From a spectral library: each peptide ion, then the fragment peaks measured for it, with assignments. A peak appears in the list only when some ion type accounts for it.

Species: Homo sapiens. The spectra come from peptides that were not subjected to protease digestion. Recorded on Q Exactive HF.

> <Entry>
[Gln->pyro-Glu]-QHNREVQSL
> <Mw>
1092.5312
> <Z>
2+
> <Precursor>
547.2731
         m/z         Int.   Annotation
     84.0451           45           a1
     86.0971          100 L/I immonium
    101.0716           36   Q immonium
    110.0718           33   H immonium
    132.1023           37           y1
    201.1241           13       y2-H2O
    219.1342           32           y2
    221.1035           13           a2
    249.0992           16           b2
    329.1826            7       y3-H2O
    363.1429            8           b3
    648.2857           68           b5
    719.3585           29           a6
    747.3545           73           b6
    875.4166           15           b7
Match probability: 0.99

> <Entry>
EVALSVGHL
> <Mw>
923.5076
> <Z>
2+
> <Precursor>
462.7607
         m/z         Int.   Annotation
     72.0816           27   V immonium
     86.0971          100 L/I immonium
    110.0718            5   H immonium
    132.1022           17           y1
    201.1237           23           a2
    211.1082            4       b2-H2O
    229.1187            7           b2
    269.1611            6           y2
    326.1852            8           y3
    381.1894            4 internal-SVGH
    425.2513            4           y4
    512.2838           22           y5
    696.4052            7           y7
Match probability: 0.99

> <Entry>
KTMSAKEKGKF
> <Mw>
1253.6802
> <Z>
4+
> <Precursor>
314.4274
         m/z         Int.   Annotation
    104.0535           21   M immonium
    120.0813          100   F immonium
    166.0868           22           y1
    181.1021           12         b3²⁺
    212.1400            6       b2-H2O
    213.1241           16       b2-NH3
    230.1507           13           b2
    294.1821            8           y2
    351.2030           15           y3
    404.2405           11         y7²⁺
    479.2981           14           y4
    608.3409           24           y5
    736.4317           15           y6
Match probability: 0.99

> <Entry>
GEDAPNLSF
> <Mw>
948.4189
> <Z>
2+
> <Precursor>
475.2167
         m/z         Int.   Annotation
     70.0660           16   P immonium
     84.0451            7 E-H2O immonium
     86.0971          100 L/I immonium
    102.0555            6   E immonium
    120.0813           90   F immonium
    159.0768           23           a2
    166.0868           54           y1
    187.0719           19           b2
    253.1186           18           y2
    302.0983           15           b3
    325.1872           12 internal-PNL
    412.2188            6 internal-PNLS
    577.3022           11           y5
Match probability: 0.98